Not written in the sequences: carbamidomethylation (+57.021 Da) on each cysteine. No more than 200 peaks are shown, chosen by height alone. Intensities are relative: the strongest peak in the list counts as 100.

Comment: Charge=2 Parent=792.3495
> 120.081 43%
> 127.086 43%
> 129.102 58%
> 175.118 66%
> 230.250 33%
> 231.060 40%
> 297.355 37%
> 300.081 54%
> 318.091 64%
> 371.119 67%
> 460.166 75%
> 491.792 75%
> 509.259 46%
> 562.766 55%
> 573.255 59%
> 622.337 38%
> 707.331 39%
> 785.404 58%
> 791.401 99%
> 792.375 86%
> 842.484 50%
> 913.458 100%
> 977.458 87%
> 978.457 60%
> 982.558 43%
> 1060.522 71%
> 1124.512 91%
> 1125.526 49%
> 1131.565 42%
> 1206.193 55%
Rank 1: DDSAAFGAYLHM[Oxidation]GGR
Assignment confidence: high
Also possible: none in contention
Modifications: oxidation on M12; Elemental formula: C67H98N20O23S; Theoretical neutral mass: 1582.6834 Da; Bonds covered: 6 of 14; Species: Bacillus atrophaeus
Fragment annotation:
ion	m/z
y_9-CH4SO	913.458
y_9	977.458
b_5	460.166
y_10-CH4SO	1060.522
b_4-H2O	371.119
y_1	175.118
b_3	318.091
y_9 iso1	978.457
y_5	573.255
y_7-CH4SO	785.404
y_10^2+	562.766
b_3-H2O	300.081
y_5-CH4SO	509.259
imm F	120.081
y_11-CH4SO	1131.565
b_2	231.060
y_6-CH4SO	622.337

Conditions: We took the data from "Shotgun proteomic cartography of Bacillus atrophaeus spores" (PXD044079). Biological source: Bacillus atrophaeus ATCC 9372. Experimental condition: strain: ATCC 9372; material: spores; extract: SDS-PAGE single band, trypsin digest. Digested with trypsin. Acquired on Q Exactive HF.